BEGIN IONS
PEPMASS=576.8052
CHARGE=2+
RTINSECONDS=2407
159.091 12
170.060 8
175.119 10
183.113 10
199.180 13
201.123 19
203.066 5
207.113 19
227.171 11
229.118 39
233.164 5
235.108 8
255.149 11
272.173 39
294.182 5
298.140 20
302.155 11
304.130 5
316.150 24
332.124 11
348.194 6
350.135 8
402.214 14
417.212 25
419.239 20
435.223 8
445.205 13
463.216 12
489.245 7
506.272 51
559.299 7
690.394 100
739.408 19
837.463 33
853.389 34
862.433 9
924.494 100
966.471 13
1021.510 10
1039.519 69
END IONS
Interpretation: IDSFIASPFR, 99%
Mods: none | Molecular formula: C54H81N13O15 | Monoisotopic mass: 1151.5975 Da | Precursor error: -1.4 ppm | Intensity explained: 73% | Bond coverage: 7 of 9 | Measured neutral mass: 1151.596 Da | Residues the ladder does not order: I5-A6, P8-F9
Peak annotations: {"y1": 175.119, "a2": 201.123, "internal DS": 203.066, "internal SF-CO": 207.113, "b2": 229.118, "internal SF": 235.108, "b3-H2O": 298.140, "b3": 316.150, "internal DSF-H2O": 332.124, "internal SFI": 348.194, "internal DSF": 350.135, "y3-NH3": 402.214, "y3": 419.239, "a4": 435.223, "b4-H2O": 445.205, "b4": 463.216, "y4-NH3": 489.245, "y4": 506.272, "y5-H2O": 559.299, "y6": 690.394, "y7": 837.463, "y8": 924.494, "y9-H2O": 1021.510, "y9": 1039.519}

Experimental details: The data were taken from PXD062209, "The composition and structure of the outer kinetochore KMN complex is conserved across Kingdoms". The analysed material came from Arabidopsis thaliana. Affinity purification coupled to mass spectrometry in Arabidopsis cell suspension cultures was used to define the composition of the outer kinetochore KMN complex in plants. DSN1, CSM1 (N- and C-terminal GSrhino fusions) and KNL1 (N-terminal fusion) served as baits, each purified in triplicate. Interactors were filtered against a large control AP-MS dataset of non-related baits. Sample conditions: material: cell suspension culture; extract: GSrhino affinity purification, on-bead digest. Protein cleavage by trypsin. Instrument: Q Exactive.